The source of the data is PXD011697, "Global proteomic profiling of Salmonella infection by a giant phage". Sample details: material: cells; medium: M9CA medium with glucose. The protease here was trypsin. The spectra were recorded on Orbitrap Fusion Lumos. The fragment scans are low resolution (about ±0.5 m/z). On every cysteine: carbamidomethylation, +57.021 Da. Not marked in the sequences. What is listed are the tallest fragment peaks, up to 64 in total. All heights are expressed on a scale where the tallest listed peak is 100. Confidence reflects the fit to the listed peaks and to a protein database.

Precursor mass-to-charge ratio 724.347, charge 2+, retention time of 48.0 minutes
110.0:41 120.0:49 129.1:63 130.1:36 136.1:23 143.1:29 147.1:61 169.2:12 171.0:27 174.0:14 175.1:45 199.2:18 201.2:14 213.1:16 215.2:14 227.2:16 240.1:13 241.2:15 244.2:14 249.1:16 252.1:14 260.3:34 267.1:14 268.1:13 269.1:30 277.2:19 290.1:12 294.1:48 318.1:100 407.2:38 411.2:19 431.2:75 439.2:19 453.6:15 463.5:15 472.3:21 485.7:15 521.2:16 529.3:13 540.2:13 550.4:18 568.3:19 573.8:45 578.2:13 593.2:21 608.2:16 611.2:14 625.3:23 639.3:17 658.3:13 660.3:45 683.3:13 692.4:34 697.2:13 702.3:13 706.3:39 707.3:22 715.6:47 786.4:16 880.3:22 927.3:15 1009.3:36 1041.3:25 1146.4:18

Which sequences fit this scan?
AVMHEETENFLK, probability 99%

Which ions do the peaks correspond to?
147.1: y1+
260.3: y2+
407.2: y3+
521.2: y4+
880.3: y7+
1009.3: y8+
1146.4: y9+
573.8: y9++
639.3: y10++
171.0: b2+
439.2: b4+
697.2: b6+
927.3: b8+
1041.3: b9+
129.1: y1-H2O+
411.2: a4+
540.2: a5+
715.6: parent-H2O++
110.0: Imm-H
120.0: Imm-F

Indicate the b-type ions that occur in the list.
b2, b4, b6, b8 and b9.

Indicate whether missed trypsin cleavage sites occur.
No.

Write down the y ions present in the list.
y1, y2, y3, y4, y7, y8, y9 and y10.